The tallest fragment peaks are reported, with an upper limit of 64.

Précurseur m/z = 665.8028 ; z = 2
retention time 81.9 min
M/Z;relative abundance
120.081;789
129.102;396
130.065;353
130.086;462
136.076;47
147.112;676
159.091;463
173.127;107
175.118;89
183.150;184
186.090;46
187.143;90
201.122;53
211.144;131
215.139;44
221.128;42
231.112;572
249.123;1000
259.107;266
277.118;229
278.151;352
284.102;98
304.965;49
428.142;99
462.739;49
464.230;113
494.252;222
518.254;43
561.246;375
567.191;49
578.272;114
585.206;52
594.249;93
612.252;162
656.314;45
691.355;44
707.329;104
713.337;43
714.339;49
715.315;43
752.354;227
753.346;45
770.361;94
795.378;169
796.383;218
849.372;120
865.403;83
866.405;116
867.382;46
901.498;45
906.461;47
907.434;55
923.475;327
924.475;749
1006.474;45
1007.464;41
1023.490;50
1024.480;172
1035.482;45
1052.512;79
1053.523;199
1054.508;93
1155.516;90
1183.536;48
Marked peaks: 147.112 [y1 +K], 278.151 [y2 +M], 464.230 [y3 +W], 578.272 [y4 +N], 691.355 [y5 +L], 901.498 [y7 +PL], 1054.508 [y8 +E[Cation:Al]], 277.118 [b2 +EF], 753.346 [b6], 867.382 [b7 +N], 129.102 [y1-H2O], 130.086 [y1-NH3], 561.246 [y4-NH3], 1183.536 [y9-H2O], 259.107 [b2-H2O], 849.372 [b7-H2O], 249.123 [a2], 183.150 [internal PL-CO], 211.144 [internal PL], 120.081 [immonium F], 159.091 [immonium W]
Best hit: EFEPLLNWMK + an aluminium ion in place of three protons (+23.958 Da) (site open) (strong, 90%)
Measured neutral mass: 1329.591 Da

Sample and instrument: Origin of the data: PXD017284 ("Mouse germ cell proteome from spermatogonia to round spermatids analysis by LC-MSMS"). Sample species: Mus musculus. The sample: material: male germ cells; fraction: fraction 3. enzyme=trypsin. Spectra were recorded on Q Exactive HF using HCD fragmentation.